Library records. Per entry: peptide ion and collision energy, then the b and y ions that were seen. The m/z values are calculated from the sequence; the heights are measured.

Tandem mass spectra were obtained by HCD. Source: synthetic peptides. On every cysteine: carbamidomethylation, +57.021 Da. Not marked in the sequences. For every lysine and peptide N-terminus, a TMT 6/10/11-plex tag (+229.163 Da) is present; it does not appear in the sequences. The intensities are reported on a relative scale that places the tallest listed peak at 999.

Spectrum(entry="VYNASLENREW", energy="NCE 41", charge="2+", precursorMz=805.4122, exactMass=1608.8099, mz=[205.097,329.239,334.140,490.241,492.302,604.284,606.345,638.846,677.382,733.326,764.414,846.410,877.498,933.442,1004.480,1006.541,1118.522,1120.584,1281.586], intensity=[80,959,40,160,500,619,899,70,689,70,999,90,260,170,180,260,210,120,360], annotation=["y1","b1","y2","y3","b2","y4","b3","b9++","b4","y5","b5","y6","b6","y7","y8","b7","y9","b8","y10"])

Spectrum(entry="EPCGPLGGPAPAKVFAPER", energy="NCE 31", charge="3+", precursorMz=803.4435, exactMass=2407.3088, mz=[175.119,359.213,401.214,456.266,472.251,538.327,616.296,619.320,622.372,673.318,706.417,718.388,734.927,763.438,819.980,845.971,868.506,883.455,895.505,897.017,940.476,969.040,977.033,997.497,1004.558,1025.559,1075.646,1094.550,1117.606,1146.683,1165.587,1243.736,1314.773,1411.826,1468.847,1525.869], intensity=[230,729,110,20,60,20,40,70,290,180,140,60,130,150,20,90,130,90,90,170,70,100,50,230,180,999,30,10,180,20,110,230,30,60,20,40], annotation=["y1","b1","y3","b2","y4","y7++","b3","y5","y9++","b4","y11++","y6","y12++","y13++","y14++","b13++","y15++","b6","b14++","y16++","b7","b15++","y17++","b8","b16++","y18++","y7","b9","b18++","y8","b10","y9","y10","y11","y12","y13"])

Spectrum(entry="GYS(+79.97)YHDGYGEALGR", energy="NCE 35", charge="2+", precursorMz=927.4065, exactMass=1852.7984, mz=[175.119,232.140,287.192,345.224,416.262,450.255,537.752,545.304,602.326,719.779,765.389,822.410,937.437,1074.496,1237.560], intensity=[260,90,310,60,360,240,20,30,90,20,30,999,120,110,60], annotation=["y1","y2","b1","y3","y4","b2","y10++","y5","y6","b10++","y7","y8","y9","y10","y11"])

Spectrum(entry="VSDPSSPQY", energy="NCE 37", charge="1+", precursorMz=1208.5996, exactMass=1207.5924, mz=[310.140,329.239,407.193,416.271,494.225,531.298,628.350,678.309,715.382,802.414,1027.526], intensity=[20,180,110,120,20,999,30,20,110,80,10], annotation=["y2","b1","y3","b2","y4","b3","b4","y6","b5","b6","b8"])

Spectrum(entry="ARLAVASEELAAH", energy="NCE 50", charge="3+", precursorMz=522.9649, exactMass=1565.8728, mz=[156.077,227.114,229.158,298.151,301.207,321.218,370.753,406.271,449.787,457.308,514.309,570.393,578.830,641.430,740.498,811.535,898.567,1027.610,1156.652], intensity=[999,90,40,20,30,40,40,50,90,30,180,10,80,40,20,20,20,70,30], annotation=["y1","y2","b2++","y3","b1","b4++","b5++","b6++","b7++","b2","b8++","b3","b9++","b4","b5","b6","b7","b8","b9"])

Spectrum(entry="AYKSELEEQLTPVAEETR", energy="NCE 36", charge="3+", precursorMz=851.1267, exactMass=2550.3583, mz=[175.119,276.167,301.207,401.209,405.209,411.268,519.305,534.252,575.847,605.289,640.369,704.890,768.919,801.410,825.461,875.985,902.458,974.046,1015.542,1044.555,1126.086,1138.607,1143.600,1189.131,1272.643,1401.686,1514.770,1536.831,1730.844], intensity=[131,315,79,53,131,26,368,26,158,105,473,552,999,762,394,421,368,26,210,26,105,26,105,79,131,79,79,26,26], annotation=["y1","y2","b1","y7++","y3","b3++","b5++","y4","b6++","y5","b7++","b8++","b9++","y7","b10++","b11++","y8","b13++","y9","y16++","y17++","b16++","y10","b17++","y11","y12","y13","b9","y15"])

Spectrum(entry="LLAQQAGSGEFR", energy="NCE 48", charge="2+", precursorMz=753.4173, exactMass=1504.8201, mz=[175.119,322.187,343.254,451.230,456.338,508.251,527.375,595.283,652.305,655.434,723.342,783.493,851.401,854.530,911.551,979.459,1050.496,1163.580], intensity=[519,519,999,20,579,50,440,30,50,210,60,60,30,20,10,20,50,40], annotation=["y1","y2","b1","y3","b2","y4","b3","y5","y6","b4","y7","b5","y8","b6","b7","y9","y10","y11"])

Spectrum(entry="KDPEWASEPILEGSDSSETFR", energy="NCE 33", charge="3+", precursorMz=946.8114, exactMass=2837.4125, mz=[175.119,294.218,322.187,351.731,423.235,464.779,552.278,557.818,587.428,593.337,636.853,639.310,701.374,719.346,726.342,749.901,806.443,841.369,862.985,927.506,928.401,928.550,956.017,985.422,1057.046,1114.465,1185.667,1227.549,1272.699,1340.633,1401.741,1437.686,1566.728,1653.760,1724.797], intensity=[70,10,30,999,60,270,10,260,50,360,320,30,749,110,230,290,240,50,80,60,30,60,10,270,10,200,40,230,30,50,100,250,20,30,10], annotation=["y1","b1++","y2","b2++","y3","b4++","y4","b5++","b1","b6++","b7++","y5","b8++","y13++","y6","b9++","b10++","y7","b11++","b12++","y8","b4","b13++","y9","b15++","y10","b6","y11","b7","y12","b8","y13","y14","y15","y16"])

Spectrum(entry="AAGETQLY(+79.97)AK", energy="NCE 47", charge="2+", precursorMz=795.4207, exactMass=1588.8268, mz=[301.207,372.244,376.276,429.266,447.313,558.308,659.356,690.343,787.415,803.427,900.499], intensity=[999,450,649,330,340,569,250,120,340,50,110], annotation=["b1","b2","y1","b3","y2","b4","b5","y3","b6","y4","b7"])

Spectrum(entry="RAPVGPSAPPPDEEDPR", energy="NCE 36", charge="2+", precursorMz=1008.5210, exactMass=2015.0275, mz=[175.119,272.172,386.271,457.308,645.284,872.939,965.573,1051.469,1371.758,1500.801,1744.870], intensity=[80,999,30,20,40,20,40,20,100,10,240], annotation=["y1","y2","b1","b2","y5","b15++","b8","y9","b12","b13","b15"])

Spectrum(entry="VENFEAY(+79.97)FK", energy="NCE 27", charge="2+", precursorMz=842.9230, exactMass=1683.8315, mz=[329.239,376.276,458.281,523.344,572.324,719.393,766.374,837.411,848.435,919.472,966.453,1113.522,1162.502,1227.565,1309.570,1356.607], intensity=[869,999,839,370,529,440,450,769,749,270,200,230,230,410,220,270], annotation=["b1","y1","b2","y2","b3","b4","y3","y4","b5","b6","y5","y6","b7","y7","b8","y8"])

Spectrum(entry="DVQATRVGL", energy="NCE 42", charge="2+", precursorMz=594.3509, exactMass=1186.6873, mz=[132.102,189.123,288.192,345.197,444.266,450.759,500.293,528.804,545.341,572.324,616.378,643.361,744.409,843.505], intensity=[220,350,80,999,490,470,30,100,130,919,190,569,360,789], annotation=["y1","y2","y3","b1","b2","b6++","b7++","b8++","y5","b3","y6","b4","b5","y8"])

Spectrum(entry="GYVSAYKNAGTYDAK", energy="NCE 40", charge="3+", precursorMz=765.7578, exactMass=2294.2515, mz=[287.192,376.276,447.313,450.255,549.323,562.340,614.361,636.355,671.382,706.901,707.393,713.409,725.403,735.411,785.935,794.940,826.451,870.456,873.975,883.472,924.980,954.509,1068.552], intensity=[370,669,999,619,350,190,120,430,220,90,370,60,140,90,80,40,80,140,60,210,160,160,120], annotation=["b1","y1","y2","b2","b3","y3","b7++","b4","b8++","b9++","b5","y9++","y4","b10++","b11++","y10++","y5","b6","y12++","y6","b13++","y7","y8"])

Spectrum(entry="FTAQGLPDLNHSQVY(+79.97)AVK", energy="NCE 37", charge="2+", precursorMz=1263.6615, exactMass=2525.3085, mz=[376.276,377.239,475.344,478.286,546.381,549.323,677.382,712.380,734.403,789.411,819.925,840.421,847.488,869.460,888.479,1059.567,1103.570,1172.651,1240.629,1286.694,1423.753,1467.756,1679.836], intensity=[949,290,280,370,320,370,480,80,999,270,100,50,959,80,150,400,240,100,100,160,130,100,110], annotation=["y1","b1","y2","b2","y3","b3","b4","b11++","b5","y4","b13++","y12++","b6","b14++","y5","b8","y7","b9","y8","b10","b11","y10","y12"])